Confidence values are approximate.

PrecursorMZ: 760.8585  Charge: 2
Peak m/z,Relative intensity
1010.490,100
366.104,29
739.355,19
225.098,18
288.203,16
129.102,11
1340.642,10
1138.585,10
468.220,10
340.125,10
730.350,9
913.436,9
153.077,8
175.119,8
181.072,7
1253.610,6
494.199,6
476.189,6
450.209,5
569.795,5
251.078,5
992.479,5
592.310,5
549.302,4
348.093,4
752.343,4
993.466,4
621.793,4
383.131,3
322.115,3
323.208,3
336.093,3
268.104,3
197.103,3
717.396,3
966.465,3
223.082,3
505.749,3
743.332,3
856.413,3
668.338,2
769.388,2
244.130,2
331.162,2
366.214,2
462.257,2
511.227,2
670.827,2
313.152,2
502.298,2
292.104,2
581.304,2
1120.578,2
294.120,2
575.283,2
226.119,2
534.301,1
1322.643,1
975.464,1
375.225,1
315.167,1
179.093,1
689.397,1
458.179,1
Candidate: [Carbamyl]-HSDKPGSTSTASFR
Chance of being right: 99%
Mods: carbamylation on the N-terminus
Calculated mass: 1519.7015 Da
Mass error: +0.6 ppm
Share of listed intensity explained: 51%
Source protein: Vesicle-associated membrane protein-associated protein A (VAPA, Q9P0L0)
Location: 208-221
Taxon: Homo sapiens
Order not shown by the fragments: T10-F13
Annotated peaks: a1 (153.077), y1 (175.119), b1 (181.072), int. DK (244.130), b2 (268.104), int. SDK-H2O (313.152), int. SDK (331.162), b3 (383.131), b4-NH3 (494.199), y10(2+) (505.749), b4 (511.227), y11(2+) (569.795), y5 (581.304), y6 (668.338), y13(2+) (670.827), y7 (769.388), y8 (856.413), y9 (913.436), y10-H2O (992.479), y10-NH3 (993.466), y10 (1010.490), y11-H2O (1120.578), y11 (1138.585), y12 (1253.610), y13-H2O (1322.643), y13 (1340.642)

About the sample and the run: Source organism: Homo sapiens. Conditions of this sample: clinical group: histologically normal; time: adult; material: CD4+ T cells; extract: basic reversed-phase peptide fractionation; method: basic reversed-phase fractionation, LTQ Orbitrap Elite; fraction: 10. Fragmentation used: HCD.